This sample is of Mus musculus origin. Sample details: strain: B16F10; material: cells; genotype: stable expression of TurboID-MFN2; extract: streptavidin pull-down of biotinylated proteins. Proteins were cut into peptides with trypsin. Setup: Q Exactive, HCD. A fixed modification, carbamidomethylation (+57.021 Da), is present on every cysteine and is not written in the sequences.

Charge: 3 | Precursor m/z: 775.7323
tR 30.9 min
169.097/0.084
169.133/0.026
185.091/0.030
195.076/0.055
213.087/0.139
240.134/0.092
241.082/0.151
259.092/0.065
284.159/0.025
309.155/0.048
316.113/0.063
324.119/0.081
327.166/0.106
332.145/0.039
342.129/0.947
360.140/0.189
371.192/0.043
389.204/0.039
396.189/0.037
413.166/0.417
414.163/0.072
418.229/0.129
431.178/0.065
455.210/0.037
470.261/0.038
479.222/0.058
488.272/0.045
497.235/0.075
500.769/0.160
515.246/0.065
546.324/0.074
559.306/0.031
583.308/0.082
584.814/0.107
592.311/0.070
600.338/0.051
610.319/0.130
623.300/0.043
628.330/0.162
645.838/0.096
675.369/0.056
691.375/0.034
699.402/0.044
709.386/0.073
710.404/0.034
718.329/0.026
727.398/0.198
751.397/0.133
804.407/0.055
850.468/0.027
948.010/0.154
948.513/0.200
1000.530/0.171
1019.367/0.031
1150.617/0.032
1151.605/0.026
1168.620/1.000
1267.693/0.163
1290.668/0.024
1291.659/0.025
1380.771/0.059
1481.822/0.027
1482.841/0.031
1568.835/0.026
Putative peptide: [Acetyl]-SETAPAASSTLVPAPVEEKPSSK (99%)
Chemical formula: C100H165N25O38
Theoretical neutral mass: 2324.1747 Da
Mass error: +0.1 ppm
From protein: H1.6 linker histone, cluster member (H1f6, I7HFT9)
Precursor neutral mass: 2324.175 Da
Order not fixed by the main ion series: S1-E2, P5-S9, P13-A14, P15-V16, P20-K23
Fragment assignments: 418.229 y4; 546.324 y5; 675.369 y6; 804.407 y7; 1000.530 y9; 500.769 y9(2+); 1168.620 y11; 584.814 y11(2+); 1267.693 y12; 1380.771 y13; 1481.822 y14; 948.010 y19(2+); 259.092 b2; 360.140 b3; 431.178 b4; 1150.617 y11-18; 241.082 b2-18; 342.129 b3-18; 413.166 b4-18; 332.145 a3; 169.097 internal-AP; 185.091 internal-PS; 240.134 internal-APA; 327.166 internal-PAAS; 389.204 internal-SSTL; 455.210 internal-PVEE; 515.246 internal-PAASST; 583.308 internal-PVEEK; 623.300 internal-PAPVEE; 948.513 y19(2+) isotope